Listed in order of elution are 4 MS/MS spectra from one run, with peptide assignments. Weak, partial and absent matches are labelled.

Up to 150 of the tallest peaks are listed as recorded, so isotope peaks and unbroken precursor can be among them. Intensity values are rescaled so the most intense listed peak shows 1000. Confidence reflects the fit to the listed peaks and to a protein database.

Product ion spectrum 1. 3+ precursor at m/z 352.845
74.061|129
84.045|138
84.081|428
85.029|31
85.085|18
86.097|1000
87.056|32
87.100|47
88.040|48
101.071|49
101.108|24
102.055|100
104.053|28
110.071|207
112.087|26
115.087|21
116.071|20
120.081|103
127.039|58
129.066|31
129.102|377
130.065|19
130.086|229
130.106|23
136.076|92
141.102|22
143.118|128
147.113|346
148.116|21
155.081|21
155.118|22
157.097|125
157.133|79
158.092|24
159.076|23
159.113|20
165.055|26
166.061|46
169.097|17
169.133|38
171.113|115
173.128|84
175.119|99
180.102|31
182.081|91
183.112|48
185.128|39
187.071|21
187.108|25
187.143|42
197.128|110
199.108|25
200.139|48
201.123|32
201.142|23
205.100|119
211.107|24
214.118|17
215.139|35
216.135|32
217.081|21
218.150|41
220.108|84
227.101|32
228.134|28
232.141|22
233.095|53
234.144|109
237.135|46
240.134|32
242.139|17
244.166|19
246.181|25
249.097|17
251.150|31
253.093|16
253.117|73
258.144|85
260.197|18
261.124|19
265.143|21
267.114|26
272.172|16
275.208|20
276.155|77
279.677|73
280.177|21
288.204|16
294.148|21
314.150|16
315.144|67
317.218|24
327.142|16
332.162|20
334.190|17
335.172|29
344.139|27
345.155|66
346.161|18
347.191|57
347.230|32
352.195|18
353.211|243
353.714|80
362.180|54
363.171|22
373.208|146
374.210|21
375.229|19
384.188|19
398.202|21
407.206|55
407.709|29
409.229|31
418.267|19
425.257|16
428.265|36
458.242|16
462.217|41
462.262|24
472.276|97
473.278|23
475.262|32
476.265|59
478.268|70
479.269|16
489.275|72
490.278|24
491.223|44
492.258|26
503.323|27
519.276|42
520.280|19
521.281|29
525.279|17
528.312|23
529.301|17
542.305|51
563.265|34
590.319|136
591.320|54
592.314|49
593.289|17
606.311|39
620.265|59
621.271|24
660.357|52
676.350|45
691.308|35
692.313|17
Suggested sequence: SSLYSSDIGK
Assignment confidence: uncertain, 60%
Assigned peaks: 147.113: y(1), 74.061: y(1)^2, 317.218: y(3), 159.113: y(3)^2, 519.276: y(5), 606.311: y(6), 129.102: y(1)-18, 130.086: y(1)-17, 187.108: y(2)-17, 84.081: Imm-K-17, 86.097: Imm-L/I, 88.040: Imm-D, 101.108: Imm-K, 136.076: Imm-Y, 85.085: Imm-K-17+i, 87.100: Imm-L/I+i, 130.106: y(1)-18+i, 148.116: y(1)+i, 520.280: y(5)+i

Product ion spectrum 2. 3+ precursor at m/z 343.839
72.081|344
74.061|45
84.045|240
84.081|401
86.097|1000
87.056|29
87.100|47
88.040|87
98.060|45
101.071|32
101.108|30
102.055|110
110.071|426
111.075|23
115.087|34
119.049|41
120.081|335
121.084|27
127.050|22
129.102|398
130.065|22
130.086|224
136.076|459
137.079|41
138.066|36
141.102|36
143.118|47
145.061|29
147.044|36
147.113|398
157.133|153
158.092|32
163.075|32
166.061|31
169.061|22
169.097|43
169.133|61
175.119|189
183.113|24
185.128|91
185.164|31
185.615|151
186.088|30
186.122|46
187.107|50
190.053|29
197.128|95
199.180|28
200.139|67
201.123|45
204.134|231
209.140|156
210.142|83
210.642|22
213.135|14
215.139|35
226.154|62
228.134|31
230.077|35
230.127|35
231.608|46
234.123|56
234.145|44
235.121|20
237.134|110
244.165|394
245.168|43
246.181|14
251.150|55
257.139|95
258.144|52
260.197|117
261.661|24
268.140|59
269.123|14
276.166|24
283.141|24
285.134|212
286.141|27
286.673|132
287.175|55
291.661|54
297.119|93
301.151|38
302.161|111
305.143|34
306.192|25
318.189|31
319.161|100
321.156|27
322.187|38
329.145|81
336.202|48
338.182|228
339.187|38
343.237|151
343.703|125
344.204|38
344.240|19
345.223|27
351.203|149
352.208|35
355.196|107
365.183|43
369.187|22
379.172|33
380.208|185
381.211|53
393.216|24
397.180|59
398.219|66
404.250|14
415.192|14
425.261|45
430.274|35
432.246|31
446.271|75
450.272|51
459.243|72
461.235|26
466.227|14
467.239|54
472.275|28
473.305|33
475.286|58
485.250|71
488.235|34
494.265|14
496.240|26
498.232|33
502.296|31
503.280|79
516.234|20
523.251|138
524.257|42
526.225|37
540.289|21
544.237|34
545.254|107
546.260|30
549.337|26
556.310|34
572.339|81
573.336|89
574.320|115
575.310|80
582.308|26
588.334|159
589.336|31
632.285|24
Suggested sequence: HFISGDEPK
Assignment confidence: secure, 99%
Assigned peaks: 147.113: y(1), 74.061: y(1)^2, 244.165: y(2), 187.107: y(3)^2, 488.235: y(4), 545.254: y(5), 632.285: y(6), 285.134: b(2), 398.219: b(3), 485.250: b(4), 129.102: y(1)-18, 130.086: y(1)-17, 226.154: y(2)-18, 355.196: y(3)-18, 380.208: b(3)-18, 467.239: b(4)-18, 234.123: b(4)-18^2, 257.139: a(2), 258.144: internal ISG, 84.045: Imm-E-18, 84.081: Imm-K-17, 86.097: Imm-L/I, 88.040: Imm-D, 101.108: Imm-K, 102.055: Imm-E, 110.071: Imm-H, 120.081: Imm-F, 87.100: Imm-L/I+i, 111.075: Imm-H+i, 121.084: Imm-F+i, 245.168: y(2)+i, 381.211: b(3)-18+i, 546.260: y(5)+i

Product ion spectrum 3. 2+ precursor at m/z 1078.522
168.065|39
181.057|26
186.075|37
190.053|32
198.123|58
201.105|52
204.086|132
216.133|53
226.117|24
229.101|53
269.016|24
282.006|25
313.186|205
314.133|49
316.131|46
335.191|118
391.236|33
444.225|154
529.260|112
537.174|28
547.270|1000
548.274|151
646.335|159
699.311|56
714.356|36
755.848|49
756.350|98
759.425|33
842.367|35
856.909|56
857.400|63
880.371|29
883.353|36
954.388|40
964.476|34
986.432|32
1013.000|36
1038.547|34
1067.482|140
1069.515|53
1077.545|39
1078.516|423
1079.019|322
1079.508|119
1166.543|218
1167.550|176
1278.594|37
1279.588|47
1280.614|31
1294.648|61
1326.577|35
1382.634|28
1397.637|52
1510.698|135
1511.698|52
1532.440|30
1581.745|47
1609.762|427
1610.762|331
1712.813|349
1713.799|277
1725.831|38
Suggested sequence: MPSKPGEDFEHAALVPDTSK
Assignment confidence: secure, 99%
Assigned peaks: 335.191: y(3), 547.270: y(5), 646.335: y(6), 759.425: y(7), 1038.547: y(10), 1712.813: y(16), 856.909: y(16)^2, 964.476: y(18)^2, 1013.000: y(19)^2, 229.101: b(2), 316.131: b(3), 444.225: b(4), 842.367: b(8), 1326.577: b(12), 699.311: b(13)^2, 1510.698: b(14), 755.848: b(14)^2, 1609.762: b(15), 216.133: y(2)-18, 529.260: y(5)-18, 201.105: a(2), 1069.515: prec-18^2, 1078.516: prec^2, 313.186: internal PSK, 314.133: internal PDT, 548.274: y(5)+i, 1079.019: prec^2+i, 1511.698: b(14)+i, 1610.762: b(15)+i

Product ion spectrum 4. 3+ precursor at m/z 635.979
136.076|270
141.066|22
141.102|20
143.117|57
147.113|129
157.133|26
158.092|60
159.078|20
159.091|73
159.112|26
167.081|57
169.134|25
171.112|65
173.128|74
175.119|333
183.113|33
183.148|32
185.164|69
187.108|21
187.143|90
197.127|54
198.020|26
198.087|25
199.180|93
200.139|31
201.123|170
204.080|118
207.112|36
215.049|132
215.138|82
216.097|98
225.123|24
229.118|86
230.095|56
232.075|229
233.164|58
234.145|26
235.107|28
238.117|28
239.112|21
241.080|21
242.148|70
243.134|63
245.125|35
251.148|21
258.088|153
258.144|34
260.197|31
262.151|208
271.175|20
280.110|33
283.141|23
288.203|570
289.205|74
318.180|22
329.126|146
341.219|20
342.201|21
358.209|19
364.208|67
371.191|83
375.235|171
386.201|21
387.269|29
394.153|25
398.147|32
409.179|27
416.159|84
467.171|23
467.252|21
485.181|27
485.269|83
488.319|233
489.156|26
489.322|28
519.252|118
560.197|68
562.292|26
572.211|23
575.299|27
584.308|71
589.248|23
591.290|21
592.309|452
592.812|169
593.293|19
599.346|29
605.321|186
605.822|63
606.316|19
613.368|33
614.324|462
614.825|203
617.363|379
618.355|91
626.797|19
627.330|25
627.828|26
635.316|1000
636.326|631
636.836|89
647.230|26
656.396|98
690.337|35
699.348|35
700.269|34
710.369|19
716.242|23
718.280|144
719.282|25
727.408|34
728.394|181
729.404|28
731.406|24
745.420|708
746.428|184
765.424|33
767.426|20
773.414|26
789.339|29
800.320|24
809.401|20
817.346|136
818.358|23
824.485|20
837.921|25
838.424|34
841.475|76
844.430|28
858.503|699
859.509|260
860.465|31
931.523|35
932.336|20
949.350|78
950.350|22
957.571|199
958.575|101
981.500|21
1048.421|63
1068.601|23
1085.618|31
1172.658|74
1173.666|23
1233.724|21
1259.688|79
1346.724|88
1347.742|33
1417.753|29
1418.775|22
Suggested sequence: AC(+57.02)PC(+57.02)ASSSQVLQELLSR
Assignment confidence: secure, 99%
Assigned peaks: 175.119: y(1), 262.151: y(2), 375.235: y(3), 488.319: y(4), 617.363: y(5), 745.420: y(6), 858.503: y(7), 957.571: y(8), 1085.618: y(9), 1172.658: y(10), 1259.688: y(11), 1346.724: y(12), 1417.753: y(13), 837.921: y(15)^2, 232.075: b(2), 329.126: b(3), 489.156: b(4), 560.197: b(5), 647.230: b(6), 949.350: b(9), 1048.421: b(10), 158.092: y(1)-17, 245.125: y(2)-17, 358.209: y(3)-17, 599.346: y(5)-18, 727.408: y(6)-18, 728.394: y(6)-17, 364.208: y(6)-18^2, 841.475: y(7)-17, 1068.601: y(9)-17, 716.242: b(7)-18, 932.336: b(9)-17, 204.080: a(2), 141.066: internal AS-18, 159.078: internal AS, 173.128: internal LS-28, 183.113: internal LS-18, 198.087: internal SQ-18, 201.123: internal LS, 215.138: internal EL-28, 216.097: internal SQ, 225.123: internal EL-18, 230.095: internal C(+57.02)P-28, 242.148: internal LQ, 243.134: internal EL, 258.088: internal C(+57.02)P, 341.219: internal QVL, 371.191: internal LQE, 416.159: internal PC(+57.02)AS, 489.322: y(4)+i, 746.428: y(6)+i, 838.424: y(15)^2+i, 859.509: y(7)+i, 950.350: b(9)+i, 958.575: y(8)+i, 1173.666: y(10)+i

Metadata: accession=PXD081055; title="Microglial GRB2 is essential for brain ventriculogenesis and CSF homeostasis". Sample source (organism): Mus musculus. The study asks how loss of the adaptor protein GRB2 in microglia affects brain development and cerebrospinal fluid homeostasis. Whole brains from control (Grb2 fl/fl) mice and hydrocephalic mice with microglia-specific Grb2 deletion (Cx3cr1-Cre Grb2 fl/fl) were compared by label-free proteomics. Experimental condition: material: whole brain; genotype: wild type (Grb2 fl/fl control). The digest was prepared with trypsin. Mass spectrometer Q Exactive Plus, fragmentation HCD.